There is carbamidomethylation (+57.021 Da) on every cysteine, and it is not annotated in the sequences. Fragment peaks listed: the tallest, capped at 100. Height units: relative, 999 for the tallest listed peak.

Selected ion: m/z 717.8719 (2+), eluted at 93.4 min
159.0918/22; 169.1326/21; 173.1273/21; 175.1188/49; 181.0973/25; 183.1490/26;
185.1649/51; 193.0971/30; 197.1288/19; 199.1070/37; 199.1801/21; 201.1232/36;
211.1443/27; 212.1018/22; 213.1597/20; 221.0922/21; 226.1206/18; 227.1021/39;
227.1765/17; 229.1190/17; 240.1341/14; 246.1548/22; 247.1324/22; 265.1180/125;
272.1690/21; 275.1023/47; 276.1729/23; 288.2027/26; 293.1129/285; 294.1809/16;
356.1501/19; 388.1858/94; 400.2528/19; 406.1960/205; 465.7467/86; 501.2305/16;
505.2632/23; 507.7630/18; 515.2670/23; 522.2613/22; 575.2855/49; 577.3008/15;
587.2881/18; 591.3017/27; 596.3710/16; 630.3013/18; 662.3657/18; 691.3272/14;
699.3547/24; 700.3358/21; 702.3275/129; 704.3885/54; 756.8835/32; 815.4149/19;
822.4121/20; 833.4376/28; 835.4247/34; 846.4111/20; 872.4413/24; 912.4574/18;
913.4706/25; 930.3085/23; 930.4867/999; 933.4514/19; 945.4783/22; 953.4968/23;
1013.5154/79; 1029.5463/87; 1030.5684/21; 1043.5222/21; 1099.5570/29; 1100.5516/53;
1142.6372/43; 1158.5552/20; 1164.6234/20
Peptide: EYLVPELSSEIR (confident)
Chemical formula: C64H103N15O22 | Calculated monoisotopic mass: 1433.7402 Da | Mass error: -7.6 ppm | Matched intensity: 66% | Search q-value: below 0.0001 | Organism: Cricetulus griseus | Neutral mass: 1433.729 Da | Residues the ladder does not order: E1-Y2, S8-E10
Peak identities:
- 175.1188: y1 +R
- 288.2027: y2 +I
- 591.3017: y5 +SSE
- 704.3885: y6 +L
- 833.4376: y7 +E
- 930.4867: y8 +P
- 465.7467: y8^2+
- 1029.5463: y9 +V
- 1142.6372: y10 +L
- 293.1129: b2 +EY
- 406.1960: b3 +L
- 505.2632: b4 +V
- 815.4149: y7-H2O
- 275.1023: b2-H2O
- 388.1858: b3-H2O
- 913.4706: b8-H2O
- 265.1180: a2
- 169.1326: internal-VP-CO
- 173.1273: internal-LS-CO
- 185.1649: internal-LV-CO
- 197.1288: internal-VP
- 199.1070: internal-PE-CO
- 201.1232: internal-LS
- 213.1597: internal-LV
- 227.1021: internal-PE
Probably co-isolated: KVATPVDWKEGDSVMVLPTIPEEEAK, 4+, precursor 717.87. Ions: b4 400.2528, b6 596.3710, y6 702.3275, y9 1013.5154

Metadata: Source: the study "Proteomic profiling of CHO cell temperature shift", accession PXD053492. Species sampled: Cricetulus griseus. The sample: strain: CHO-K1 (monoclonal antibody producing); material: cells; medium: SFM-II; treatment: 37 °C (no shift). Peptides were generated by digestion with trypsin. For these measurements the instrument was Orbitrap Eclipse and fragmentation was done by HCD.